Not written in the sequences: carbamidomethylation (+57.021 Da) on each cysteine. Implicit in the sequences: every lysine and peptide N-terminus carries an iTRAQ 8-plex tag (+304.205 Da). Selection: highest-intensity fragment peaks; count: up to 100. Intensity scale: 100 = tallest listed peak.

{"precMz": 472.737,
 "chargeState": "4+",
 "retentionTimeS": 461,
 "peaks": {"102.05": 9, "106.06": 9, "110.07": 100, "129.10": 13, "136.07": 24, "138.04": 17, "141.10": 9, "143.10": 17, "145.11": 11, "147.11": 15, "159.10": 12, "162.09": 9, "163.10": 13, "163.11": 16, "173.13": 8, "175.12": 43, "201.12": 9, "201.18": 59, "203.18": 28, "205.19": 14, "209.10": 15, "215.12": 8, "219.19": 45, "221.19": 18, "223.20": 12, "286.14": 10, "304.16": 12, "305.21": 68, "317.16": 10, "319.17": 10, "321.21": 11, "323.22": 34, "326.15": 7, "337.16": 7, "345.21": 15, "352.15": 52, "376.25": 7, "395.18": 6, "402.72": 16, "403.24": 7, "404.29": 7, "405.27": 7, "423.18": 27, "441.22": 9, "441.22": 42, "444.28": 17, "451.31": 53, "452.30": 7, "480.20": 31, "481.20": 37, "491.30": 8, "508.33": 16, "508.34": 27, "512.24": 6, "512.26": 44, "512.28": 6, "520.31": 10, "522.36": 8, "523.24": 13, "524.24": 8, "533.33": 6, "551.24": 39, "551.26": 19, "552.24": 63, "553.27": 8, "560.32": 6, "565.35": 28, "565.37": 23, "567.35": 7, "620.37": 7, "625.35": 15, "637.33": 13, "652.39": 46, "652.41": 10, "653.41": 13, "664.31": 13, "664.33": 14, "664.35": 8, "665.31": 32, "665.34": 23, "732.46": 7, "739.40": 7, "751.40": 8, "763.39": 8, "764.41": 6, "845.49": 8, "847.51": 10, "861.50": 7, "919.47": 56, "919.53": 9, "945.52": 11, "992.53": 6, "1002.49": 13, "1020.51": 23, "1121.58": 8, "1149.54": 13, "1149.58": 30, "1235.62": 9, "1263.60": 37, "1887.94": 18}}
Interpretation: RLDDDTENLAHER - 0.90
PTMs: only the fixed ones; Molecular formula: C70[13C]7H126N25[15N]O29; Calculated mass: 1886.9389 Da; Bonds covered: 10 of 12; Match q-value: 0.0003
Fragment ions:
102.05	immonium E
110.07	immonium H
175.12	y1
304.16	y2
345.21	b3²⁺
402.72	b4²⁺
441.22	y3
512.26	y4
625.35	y5
919.47	b5
992.53	a6
1020.51	b6
1149.58	b7
1235.62	a8
1263.60	b8
1887.94	p

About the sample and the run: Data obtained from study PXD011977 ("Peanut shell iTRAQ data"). Species: Arachis hypogaea. Conditions of this sample: run type: fraction series; material: shell; extract: high-pH reversed-phase peptide fraction; itraq channels: mixed treatment conditions. Enzymatic digestion was performed using trypsin. Source instrument: TripleTOF 5600.